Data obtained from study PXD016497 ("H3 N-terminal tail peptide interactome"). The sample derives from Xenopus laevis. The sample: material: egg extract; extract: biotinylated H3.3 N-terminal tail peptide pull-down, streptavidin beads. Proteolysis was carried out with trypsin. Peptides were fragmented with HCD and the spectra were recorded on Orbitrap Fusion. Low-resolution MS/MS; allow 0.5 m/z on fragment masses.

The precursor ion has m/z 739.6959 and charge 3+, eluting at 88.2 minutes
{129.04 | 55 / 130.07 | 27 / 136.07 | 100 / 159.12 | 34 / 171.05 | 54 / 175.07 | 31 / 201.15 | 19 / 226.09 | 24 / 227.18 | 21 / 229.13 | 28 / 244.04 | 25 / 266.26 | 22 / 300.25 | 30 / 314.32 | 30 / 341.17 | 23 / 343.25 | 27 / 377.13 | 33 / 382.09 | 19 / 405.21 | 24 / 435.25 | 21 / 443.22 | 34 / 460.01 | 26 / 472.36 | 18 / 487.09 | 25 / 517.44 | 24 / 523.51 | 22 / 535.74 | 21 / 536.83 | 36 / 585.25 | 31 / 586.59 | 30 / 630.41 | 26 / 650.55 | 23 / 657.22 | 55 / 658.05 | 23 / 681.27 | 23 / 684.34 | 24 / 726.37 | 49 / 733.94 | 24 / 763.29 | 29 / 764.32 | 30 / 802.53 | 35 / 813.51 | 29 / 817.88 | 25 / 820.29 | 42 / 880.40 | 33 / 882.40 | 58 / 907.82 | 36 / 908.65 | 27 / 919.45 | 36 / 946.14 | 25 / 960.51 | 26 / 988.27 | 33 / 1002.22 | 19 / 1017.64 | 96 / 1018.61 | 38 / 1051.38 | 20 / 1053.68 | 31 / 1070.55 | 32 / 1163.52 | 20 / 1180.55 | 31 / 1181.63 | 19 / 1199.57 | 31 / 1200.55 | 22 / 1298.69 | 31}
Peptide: WGDAGAVYVVESTGVFTTTEK (99%)
Share of listed intensity explained: 37%
Ions assigned: 136.07 (immonium Y), 882.40 (y8), 129.04 (y1-H2O), 657.22 (b7), 726.37 (y6), 820.29 (b8 or b16²⁺), 919.45 (b9), 159.12 (immonium W), 377.13 (y3), 1070.55 (y10), 1199.57 (y11), 1298.69 (y12), 487.09 (b5), 244.04 (b2), 733.94 (precursor-H2O³⁺), 226.09 (b2-H2O), 658.05 (b7 isotope), 341.17 (b3-H2O), 1200.55 (y11 isotope), 535.74 (y10²⁺)